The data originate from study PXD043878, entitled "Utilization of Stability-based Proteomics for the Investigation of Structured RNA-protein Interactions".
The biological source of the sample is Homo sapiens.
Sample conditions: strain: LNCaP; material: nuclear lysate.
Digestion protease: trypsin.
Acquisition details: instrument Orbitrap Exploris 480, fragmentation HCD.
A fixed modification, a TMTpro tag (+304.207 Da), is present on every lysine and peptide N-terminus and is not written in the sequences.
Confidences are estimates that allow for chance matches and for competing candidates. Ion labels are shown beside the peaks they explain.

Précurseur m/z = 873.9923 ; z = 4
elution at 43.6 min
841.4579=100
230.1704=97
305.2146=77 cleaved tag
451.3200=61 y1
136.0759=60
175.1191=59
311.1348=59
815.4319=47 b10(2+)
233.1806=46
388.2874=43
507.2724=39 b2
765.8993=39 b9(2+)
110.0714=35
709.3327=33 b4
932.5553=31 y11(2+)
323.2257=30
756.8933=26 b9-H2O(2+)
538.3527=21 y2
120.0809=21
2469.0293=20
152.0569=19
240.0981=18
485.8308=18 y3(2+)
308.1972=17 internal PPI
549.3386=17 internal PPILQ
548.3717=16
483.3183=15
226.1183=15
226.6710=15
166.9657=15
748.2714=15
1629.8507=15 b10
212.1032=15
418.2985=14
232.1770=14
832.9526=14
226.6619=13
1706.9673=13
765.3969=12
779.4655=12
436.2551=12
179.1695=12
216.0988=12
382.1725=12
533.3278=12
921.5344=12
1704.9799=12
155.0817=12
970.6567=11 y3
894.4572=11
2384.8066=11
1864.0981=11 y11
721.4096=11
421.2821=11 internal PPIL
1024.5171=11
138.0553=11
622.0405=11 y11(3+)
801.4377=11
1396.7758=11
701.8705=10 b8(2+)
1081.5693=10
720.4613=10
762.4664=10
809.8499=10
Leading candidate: SDSDKSSSQVPPILQETDKSK (confidence 0.90)
Monoisotopic mass: 3491.9465 Da | Intensity explained: 33% | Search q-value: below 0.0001 | Protein: Protein LYRIC (MTDH, Q86UE4) | Species: Homo sapiens | Measured neutral mass: 3491.940 Da | Residues the ladder does not order: S1-D2, S3-D4, K5-S8, P11-D18